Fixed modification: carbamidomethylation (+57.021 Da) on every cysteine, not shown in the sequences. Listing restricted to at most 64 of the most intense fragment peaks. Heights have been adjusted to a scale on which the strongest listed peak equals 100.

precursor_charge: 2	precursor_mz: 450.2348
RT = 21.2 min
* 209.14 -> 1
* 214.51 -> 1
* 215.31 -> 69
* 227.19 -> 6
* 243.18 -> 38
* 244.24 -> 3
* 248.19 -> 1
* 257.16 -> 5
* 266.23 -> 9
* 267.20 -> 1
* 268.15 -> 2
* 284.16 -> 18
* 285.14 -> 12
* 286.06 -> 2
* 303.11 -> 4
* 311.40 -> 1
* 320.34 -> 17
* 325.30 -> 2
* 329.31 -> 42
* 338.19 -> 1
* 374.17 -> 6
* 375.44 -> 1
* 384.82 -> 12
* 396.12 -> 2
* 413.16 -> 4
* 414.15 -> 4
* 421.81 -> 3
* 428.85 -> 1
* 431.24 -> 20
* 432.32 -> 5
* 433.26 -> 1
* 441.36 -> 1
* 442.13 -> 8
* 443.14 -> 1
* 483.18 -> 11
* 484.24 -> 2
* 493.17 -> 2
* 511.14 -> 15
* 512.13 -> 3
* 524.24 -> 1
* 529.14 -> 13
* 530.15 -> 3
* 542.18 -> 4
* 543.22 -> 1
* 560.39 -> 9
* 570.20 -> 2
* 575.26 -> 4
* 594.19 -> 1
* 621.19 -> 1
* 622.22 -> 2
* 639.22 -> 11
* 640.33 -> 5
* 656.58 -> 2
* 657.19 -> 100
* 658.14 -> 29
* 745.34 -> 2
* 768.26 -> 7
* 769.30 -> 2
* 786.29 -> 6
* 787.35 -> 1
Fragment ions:
- 284.16: y2
- 431.24: y3
- 560.39: y4
- 657.19: y5
- 329.31: y5 2+
- 786.29: y6
- 243.18: b2
- 266.23: y2-H2O
- 413.16: y3-H2O
- 542.18: y4-H2O
- 639.22: y5-H2O
- 320.34: y5-H2O 2+
- 768.26: y6-H2O
- 384.82: y6-H2O 2+
- 215.31: a2
- 432.32: y3 isotope
- 658.14: y5 isotope
- 787.35: y6 isotope
Shortlist:
1. IEPEFHK (confident, 99%)
Calculated mass: 898.4549 Da | Precursor mass error: +0.2 ppm | Explained intensity: 74% | Backbone bonds with an ion: 5 of 6 | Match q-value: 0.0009 | Source protein: Dimodular nonribosomal peptide synthase (dhbF, P45745) | Residues: 1278-1284 | Precursor neutral mass: 898.455 Da

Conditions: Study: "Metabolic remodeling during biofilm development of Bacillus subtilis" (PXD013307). Organism: Bacillus subtilis subsp. subtilis NCIB 3610 = ATCC 6051 = DSM 10. Conditions of this sample: strain: NCIB 3610; material: pellicle biofilm cells; time: 28 h. The protein sample was treated with trypsin for digestion. Tandem mass spectra were obtained by HCD. Fragment tolerance: 0.5 m/z.